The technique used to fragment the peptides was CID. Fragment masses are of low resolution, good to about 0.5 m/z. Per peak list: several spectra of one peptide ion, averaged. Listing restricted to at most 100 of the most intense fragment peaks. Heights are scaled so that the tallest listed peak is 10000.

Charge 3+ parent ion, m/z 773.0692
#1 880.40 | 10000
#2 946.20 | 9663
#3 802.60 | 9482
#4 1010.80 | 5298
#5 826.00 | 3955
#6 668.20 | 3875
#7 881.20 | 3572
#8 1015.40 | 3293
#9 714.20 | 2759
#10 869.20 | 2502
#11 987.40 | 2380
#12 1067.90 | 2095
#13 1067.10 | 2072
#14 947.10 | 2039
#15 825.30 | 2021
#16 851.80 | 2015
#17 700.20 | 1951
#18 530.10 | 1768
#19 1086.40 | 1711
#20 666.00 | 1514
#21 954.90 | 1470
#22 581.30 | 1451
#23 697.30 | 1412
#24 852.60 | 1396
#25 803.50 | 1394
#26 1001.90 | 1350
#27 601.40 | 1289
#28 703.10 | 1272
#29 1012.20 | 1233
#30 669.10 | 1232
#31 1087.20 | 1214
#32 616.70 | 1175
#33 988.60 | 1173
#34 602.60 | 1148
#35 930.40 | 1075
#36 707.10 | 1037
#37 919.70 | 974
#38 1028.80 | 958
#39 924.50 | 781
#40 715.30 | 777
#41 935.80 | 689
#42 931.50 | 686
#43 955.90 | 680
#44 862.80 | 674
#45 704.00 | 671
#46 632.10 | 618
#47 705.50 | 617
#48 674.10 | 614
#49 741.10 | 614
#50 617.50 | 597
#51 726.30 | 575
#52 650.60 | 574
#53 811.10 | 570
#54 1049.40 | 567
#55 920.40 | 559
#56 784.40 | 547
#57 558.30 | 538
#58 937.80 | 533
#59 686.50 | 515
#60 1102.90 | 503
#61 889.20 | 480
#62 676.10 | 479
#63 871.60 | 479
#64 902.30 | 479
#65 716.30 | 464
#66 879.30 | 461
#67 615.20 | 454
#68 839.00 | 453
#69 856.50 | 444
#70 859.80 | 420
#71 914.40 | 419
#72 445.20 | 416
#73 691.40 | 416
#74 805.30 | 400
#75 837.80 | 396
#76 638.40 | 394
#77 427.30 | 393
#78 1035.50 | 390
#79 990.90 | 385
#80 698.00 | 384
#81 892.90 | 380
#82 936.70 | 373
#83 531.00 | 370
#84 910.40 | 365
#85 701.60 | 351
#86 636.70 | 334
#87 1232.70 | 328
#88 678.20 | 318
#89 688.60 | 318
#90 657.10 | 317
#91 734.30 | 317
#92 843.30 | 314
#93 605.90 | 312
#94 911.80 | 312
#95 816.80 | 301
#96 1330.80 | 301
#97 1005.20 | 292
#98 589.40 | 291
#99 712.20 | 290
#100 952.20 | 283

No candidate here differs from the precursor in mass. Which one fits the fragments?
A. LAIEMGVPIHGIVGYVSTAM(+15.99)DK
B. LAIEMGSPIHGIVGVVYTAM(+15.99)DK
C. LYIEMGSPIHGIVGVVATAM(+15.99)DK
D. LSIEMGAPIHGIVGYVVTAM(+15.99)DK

The peptide is LAIEMGVPIHGIVGYVSTAM(+15.99)DK (A).

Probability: 99%
Marked peaks:
880.40,y17++
946.20,y18++
802.60,y15++
1010.80,y19++
668.20,y6
714.20,b7
869.20,b17++
987.40,y9
1067.10,y20++
825.30,b16++
851.80,y16++
1086.40,y10
666.00,b13++
954.90,b19++
697.30,y13++
669.10,y6 isotope
616.70,b12++
988.60,y9 isotope
930.40,y8
919.70,b18++
1028.80,b20++
924.50,b9
715.30,b7 isotope
931.50,y8 isotope
558.30,b5
615.20,b6
427.30,b4
1330.80,b13